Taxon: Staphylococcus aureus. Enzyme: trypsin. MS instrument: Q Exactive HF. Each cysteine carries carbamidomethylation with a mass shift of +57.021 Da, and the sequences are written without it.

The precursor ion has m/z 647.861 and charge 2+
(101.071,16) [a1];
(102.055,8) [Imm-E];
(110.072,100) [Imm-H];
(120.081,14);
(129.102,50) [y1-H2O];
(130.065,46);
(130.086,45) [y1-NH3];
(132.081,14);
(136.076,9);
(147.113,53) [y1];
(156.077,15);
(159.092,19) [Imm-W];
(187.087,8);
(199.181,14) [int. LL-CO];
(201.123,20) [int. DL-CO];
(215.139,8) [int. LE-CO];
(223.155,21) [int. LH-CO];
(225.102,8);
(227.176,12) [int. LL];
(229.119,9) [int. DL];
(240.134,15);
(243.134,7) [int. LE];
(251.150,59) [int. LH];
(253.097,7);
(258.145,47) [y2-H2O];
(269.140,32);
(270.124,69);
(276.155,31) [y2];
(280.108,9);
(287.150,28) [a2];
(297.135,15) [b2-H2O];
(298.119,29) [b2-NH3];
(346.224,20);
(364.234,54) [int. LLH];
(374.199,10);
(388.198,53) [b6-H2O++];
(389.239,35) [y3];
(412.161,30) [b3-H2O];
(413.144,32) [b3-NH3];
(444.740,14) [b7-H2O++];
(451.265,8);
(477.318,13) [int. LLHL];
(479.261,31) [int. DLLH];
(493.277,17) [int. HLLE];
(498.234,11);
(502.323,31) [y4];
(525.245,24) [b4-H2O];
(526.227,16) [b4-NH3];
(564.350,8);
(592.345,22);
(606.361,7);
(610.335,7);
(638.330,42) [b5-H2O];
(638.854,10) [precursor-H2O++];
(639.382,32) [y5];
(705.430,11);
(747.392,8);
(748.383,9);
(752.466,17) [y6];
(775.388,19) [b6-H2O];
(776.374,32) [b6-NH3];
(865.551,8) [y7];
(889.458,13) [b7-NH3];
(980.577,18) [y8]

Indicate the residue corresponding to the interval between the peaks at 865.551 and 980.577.
Spacing 115.026 -> aspartate (D), residue mass 115.027.

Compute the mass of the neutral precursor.
1293.707 Da, where the mass equals 2 times (m/z − 1.00728).

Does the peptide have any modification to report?
Modifications to report: none.

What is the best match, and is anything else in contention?
QWDLLHLLEK
Reliability: 99%

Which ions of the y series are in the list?
y1, y2, y3, y4, y5, y6, y7 and y8.

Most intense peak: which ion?
m/z 110.072 corresponds to Imm-H, i.e. the immonium ion of histidine.

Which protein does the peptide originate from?
Peptidase T (pepT, P65805), residues 32 to 41.

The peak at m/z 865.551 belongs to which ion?
You are looking at y7 at m/z 865.551, which corresponds to the last 7 residues (LLHLLEK), charge 1+.